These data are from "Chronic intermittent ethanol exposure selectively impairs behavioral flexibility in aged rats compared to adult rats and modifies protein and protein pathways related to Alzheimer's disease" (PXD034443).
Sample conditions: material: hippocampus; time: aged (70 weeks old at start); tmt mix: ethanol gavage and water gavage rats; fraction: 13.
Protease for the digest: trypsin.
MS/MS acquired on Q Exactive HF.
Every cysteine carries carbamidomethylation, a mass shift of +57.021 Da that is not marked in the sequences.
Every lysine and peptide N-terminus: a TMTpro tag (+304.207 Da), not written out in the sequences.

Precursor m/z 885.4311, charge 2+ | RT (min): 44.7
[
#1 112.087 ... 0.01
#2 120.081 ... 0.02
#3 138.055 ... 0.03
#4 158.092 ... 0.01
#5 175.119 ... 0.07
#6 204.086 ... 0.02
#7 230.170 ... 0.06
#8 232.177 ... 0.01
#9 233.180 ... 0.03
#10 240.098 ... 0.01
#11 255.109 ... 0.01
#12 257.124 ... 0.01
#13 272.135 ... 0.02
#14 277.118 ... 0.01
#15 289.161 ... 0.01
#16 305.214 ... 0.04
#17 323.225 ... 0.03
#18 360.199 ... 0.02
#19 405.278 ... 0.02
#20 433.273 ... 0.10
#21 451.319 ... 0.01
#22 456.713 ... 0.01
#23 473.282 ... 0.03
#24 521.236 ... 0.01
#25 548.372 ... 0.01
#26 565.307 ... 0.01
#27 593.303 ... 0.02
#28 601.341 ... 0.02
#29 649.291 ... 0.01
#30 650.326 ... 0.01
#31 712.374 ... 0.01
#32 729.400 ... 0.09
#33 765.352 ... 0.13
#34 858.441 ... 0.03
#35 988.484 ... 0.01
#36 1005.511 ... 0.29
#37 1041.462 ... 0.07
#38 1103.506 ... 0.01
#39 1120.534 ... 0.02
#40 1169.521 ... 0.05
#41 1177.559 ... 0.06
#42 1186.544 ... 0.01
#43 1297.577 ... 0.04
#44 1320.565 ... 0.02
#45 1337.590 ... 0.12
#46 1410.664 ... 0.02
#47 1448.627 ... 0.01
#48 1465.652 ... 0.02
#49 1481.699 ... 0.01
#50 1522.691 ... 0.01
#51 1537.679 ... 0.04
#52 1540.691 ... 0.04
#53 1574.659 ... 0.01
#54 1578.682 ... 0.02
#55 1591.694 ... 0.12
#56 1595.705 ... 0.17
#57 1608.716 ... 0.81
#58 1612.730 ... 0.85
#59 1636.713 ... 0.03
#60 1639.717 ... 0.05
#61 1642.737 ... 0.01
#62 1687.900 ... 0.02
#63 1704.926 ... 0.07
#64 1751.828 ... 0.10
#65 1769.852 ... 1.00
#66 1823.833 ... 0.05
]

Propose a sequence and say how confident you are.
* QCGDFEQQLANR 99%

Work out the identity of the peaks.
y1 = 175.119; y2 = 289.161; y3 = 360.199; y4 = 473.282; y5 = 601.341; y6 = 729.400; y7 = 858.441; y8 = 1005.511; y9 = 1120.534; y10 = 1177.559; y11 = 1337.590; b1 = 433.273; b2 = 593.303; b3 = 650.326; b4 = 765.352; b6 = 1041.462; b7 = 1169.521; b8 = 1297.577; b9 = 1410.664; b10 = 1481.699; y1-NH3 = 158.092; y2-NH3 = 272.135; y6-NH3 = 712.374; y8-NH3 = 988.484; y9-NH3 = 1103.506; y11-NH3 = 1320.565; a1 = 405.278; a2 = 565.307; prec = 1769.852; immonium R-NH3 = 112.087; immonium F = 120.081; cleaved tag = 305.214